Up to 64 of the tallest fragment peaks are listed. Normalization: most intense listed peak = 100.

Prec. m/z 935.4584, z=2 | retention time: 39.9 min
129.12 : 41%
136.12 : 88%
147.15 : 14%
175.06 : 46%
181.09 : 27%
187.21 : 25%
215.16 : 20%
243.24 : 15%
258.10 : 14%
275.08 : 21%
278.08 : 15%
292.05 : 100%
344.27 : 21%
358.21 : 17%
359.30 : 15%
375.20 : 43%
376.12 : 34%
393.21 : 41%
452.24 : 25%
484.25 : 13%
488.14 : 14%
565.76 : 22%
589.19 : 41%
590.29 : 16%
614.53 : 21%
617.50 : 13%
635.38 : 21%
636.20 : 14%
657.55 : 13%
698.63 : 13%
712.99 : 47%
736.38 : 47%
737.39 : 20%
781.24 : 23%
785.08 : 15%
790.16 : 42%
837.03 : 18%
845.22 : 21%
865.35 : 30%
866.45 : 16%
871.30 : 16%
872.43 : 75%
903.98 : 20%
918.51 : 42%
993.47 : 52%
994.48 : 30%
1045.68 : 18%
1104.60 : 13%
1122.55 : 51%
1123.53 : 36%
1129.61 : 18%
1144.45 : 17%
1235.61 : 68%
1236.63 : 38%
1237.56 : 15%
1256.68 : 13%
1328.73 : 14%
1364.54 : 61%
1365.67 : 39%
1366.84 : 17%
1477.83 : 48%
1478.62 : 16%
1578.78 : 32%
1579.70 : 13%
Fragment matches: 175.06: y_1 | 275.08: b_2-NH3 | 292.05: b_2 | 375.20: b_3-H2O | 393.21: b_3 | 452.24: y_3 | 488.14: b_4-H2O | 589.19: y_4 | 590.29: y_4 iso1 | 635.38: b_5 | 736.38: y_5 | 737.39: y_5 iso1 | 790.16: y_12^2 | 865.35: y_6 | 866.45: y_6 iso1 | 993.47: y_7 | 994.48: y_7 iso1 | 1104.60: y_8-H2O | 1122.55: y_8 | 1123.53: y_8 iso1 | 1235.61: y_9 | 1236.63: y_9 iso1 | 1364.54: y_10 | 1365.67: y_10 iso1 | 1477.83: y_11 | 1578.78: y_12 | 1579.70: y_12 iso1
Rank 1: YQTLELEKEFHYNR
Probability correct: 0.99
Could also be: none found
Molecular formula: C85H124N22O26
Theoretical neutral mass: 1868.9057 Da
Precursor error: -1.9 ppm
Share of listed intensity explained: 54%
Backbone bonds with an ion: 11 of 13
Neutral mass: 1868.902 Da
Order taken from the database: Y1-Q2, Y12-N13

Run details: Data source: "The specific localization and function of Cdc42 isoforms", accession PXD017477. The sample was prepared from Homo sapiens. For digestion, trypsin was used. The peptide ions were fragmented by HCD; the mass spectrometer was Orbitrap Fusion. MS2 resolution: low (0.5 m/z tolerance).